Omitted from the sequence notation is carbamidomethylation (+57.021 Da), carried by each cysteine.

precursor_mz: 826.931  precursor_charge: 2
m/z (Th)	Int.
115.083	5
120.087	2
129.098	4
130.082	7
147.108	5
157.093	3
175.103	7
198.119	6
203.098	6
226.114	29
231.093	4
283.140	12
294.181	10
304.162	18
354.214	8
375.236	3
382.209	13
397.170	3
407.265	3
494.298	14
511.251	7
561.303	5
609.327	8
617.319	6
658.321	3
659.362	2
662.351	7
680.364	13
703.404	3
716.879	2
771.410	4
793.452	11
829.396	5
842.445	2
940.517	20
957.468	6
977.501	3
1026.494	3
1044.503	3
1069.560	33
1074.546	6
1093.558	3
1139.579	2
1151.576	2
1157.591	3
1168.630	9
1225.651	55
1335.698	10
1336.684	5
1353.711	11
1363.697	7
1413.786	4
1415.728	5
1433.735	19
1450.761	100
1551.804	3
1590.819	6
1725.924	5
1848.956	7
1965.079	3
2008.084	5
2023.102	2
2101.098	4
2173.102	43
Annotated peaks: {"y2+ +FK": 294.181, "y3+ +L": 407.265, "y4+ +S": 494.298, "y5+ +N[+0.9840]": 609.327, "y6+ +A": 680.364, "y7+ +L": 793.452, "y8+ +F": 940.517, "y9+ +E": 1069.560, "y10+ +V": 1168.630, "y11+ +G": 1225.651, "y12+ +Q": 1353.711, "y13+ +P": 1450.761, "y14+ +T": 1551.804, "y6-H2O+": 662.351, "y12-H2O+": 1335.698, "y12-NH3+": 1336.684, "y13-NH3+": 1433.735, "y13-H2O++": 716.879, "int(PQG)": 283.140, "int(PQGV)": 382.209, "int(PQGVE)": 511.251, "int(PQGVEF)": 658.321}
Best match: TTPQGVEFLAN[+0.9840]SLFK, 99%
Mods: deamidation on N11; Theoretical neutral mass: 1651.8457 Da; Intensity explained: 59%; Neutral mass: 1651.847 Da

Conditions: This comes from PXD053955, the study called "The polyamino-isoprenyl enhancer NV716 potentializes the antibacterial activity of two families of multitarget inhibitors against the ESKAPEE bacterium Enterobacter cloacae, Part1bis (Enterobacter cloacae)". Organism: Enterobacter cloacae. The protein sample was treated with trypsin for digestion. Spectrometer: Q Exactive Plus. The peak lists were processed by MaxQuant, which moves fragments of known charge to their 1+ m/z.